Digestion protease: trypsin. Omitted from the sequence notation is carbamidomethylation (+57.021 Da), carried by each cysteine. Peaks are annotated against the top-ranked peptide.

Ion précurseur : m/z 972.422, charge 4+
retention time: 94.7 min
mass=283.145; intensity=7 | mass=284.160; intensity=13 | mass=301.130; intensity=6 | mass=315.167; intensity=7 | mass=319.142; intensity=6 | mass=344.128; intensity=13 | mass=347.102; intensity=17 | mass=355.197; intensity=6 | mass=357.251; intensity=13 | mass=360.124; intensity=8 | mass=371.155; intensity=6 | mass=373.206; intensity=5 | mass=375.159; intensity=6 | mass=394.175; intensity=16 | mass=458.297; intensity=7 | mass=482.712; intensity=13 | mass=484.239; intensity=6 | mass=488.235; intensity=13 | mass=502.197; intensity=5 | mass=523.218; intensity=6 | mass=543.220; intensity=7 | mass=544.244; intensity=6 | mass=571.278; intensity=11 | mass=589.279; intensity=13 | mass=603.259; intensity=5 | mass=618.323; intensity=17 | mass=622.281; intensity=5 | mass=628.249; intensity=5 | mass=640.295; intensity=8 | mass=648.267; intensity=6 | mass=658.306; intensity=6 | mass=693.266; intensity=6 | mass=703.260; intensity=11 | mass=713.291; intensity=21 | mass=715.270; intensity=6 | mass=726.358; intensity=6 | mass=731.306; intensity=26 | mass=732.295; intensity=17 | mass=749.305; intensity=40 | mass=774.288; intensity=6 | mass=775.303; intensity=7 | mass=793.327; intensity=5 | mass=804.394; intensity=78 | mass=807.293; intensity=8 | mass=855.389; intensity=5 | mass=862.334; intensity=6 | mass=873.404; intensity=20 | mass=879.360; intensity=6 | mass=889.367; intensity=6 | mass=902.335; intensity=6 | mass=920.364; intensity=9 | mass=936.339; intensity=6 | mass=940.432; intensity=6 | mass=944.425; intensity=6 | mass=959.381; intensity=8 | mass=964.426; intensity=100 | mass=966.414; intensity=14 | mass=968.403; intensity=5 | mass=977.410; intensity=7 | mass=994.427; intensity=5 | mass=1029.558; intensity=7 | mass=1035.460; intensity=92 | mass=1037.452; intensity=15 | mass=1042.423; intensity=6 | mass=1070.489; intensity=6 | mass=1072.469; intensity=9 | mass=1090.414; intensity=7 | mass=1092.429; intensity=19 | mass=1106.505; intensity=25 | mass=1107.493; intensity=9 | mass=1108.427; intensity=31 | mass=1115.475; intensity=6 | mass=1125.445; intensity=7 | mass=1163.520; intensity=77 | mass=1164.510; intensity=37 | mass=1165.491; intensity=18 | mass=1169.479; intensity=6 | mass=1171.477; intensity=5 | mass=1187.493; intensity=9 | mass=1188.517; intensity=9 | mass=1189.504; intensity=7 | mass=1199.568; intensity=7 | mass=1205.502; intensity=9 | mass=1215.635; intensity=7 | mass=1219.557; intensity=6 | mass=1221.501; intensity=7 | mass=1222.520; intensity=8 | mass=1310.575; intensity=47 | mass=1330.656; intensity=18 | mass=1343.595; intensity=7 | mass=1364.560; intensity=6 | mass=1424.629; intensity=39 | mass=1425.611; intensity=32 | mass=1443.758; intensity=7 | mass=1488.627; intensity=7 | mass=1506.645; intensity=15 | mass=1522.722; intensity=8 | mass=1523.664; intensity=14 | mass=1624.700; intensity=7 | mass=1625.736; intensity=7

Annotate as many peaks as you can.
357.251  y3
458.297  y4
618.323  y5
804.394  y7
964.426  y8
482.712  y8(2+)
1035.460  y9
1106.505  y10
1163.520  y11
1310.575  y12
1424.629  y13
373.206  b4
488.235  b5
589.279  b6
749.305  b7
1108.427  b10
1221.501  b11
1523.664  b14
1506.645  y14-NH3
284.160  b3-H2O
355.197  b4-H2O
571.278  b6-H2O
731.306  b7-H2O
1090.414  b10-H2O
301.130  internal NW
315.167  internal TVN
319.142  internal NFG
347.102  internal CGE
360.124  internal PM(ox)D

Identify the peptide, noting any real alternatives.
LSTADTCPM(ox)DLSSQNWEFYTVNFGAACGECTIPK
Estimated confidence: 0.99
Other contenders: none

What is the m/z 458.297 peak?
m/z 458.297 is due to y4, that is, the last 4 residues (TIPK), charge 1+.

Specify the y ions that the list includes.
y3, y4, y5, y7, y8, y9, y10, y11, y12 and y13.